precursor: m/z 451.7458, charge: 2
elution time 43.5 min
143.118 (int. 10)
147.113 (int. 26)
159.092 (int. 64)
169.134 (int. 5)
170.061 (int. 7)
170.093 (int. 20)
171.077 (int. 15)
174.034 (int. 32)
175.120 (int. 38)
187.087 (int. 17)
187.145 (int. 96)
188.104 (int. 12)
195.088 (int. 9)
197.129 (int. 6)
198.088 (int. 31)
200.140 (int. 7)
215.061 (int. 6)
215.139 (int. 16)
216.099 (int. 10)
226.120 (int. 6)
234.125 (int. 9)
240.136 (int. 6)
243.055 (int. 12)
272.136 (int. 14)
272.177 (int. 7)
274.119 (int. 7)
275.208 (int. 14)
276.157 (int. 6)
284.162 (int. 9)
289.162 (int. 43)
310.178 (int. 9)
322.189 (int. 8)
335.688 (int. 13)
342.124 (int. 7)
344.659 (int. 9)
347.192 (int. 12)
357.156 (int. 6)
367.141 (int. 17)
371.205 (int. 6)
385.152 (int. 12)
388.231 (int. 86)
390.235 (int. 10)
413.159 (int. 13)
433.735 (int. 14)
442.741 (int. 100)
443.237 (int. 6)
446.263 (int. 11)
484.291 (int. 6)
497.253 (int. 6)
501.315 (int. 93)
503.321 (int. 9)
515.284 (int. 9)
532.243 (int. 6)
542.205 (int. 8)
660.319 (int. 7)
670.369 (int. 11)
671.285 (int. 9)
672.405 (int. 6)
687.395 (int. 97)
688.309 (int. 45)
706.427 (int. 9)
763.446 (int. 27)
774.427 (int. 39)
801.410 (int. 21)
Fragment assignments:
159.092 imm W
175.120 y1
188.104 a2
198.088 b2-18
216.099 b2
272.136 y2-17
274.119 int SW
289.162 y2
335.688 y5-17(2+)
371.205 y3-17
385.152 b3-17
388.231 y3
442.741 precursor-18(2+)
443.237 precursor-17(2+)
484.291 y4-17
497.253 b4-18
501.315 y4
670.369 y5-17
687.395 y5
774.427 y6
Peptide candidates:
#1 QSWLVNR [secure]
Mods: none; Molecular formula: C40H63N13O11; Calculated mass: 901.4770 Da; Error: +0.1 ppm; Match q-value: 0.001; Precursor neutral mass: 901.477 Da; Order not shown by the fragments: none

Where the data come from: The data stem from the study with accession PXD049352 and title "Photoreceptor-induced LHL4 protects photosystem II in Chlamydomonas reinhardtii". Sample species: Chlamydomonas reinhardtii. The study examines how the LHC-like protein LHL4, induced by UV-B and blue light photoreceptor signalling in Chlamydomonas reinhardtii, protects photosystem II under light stress. Crosslinking mass spectrometry was applied to LHL4-containing blue native gel bands from thylakoids to map its interaction with monomeric photosystem II core complexes. Proteolytic enzyme: trypsin. The mass spectrometer used for acquisition was Orbitrap Exploris 480.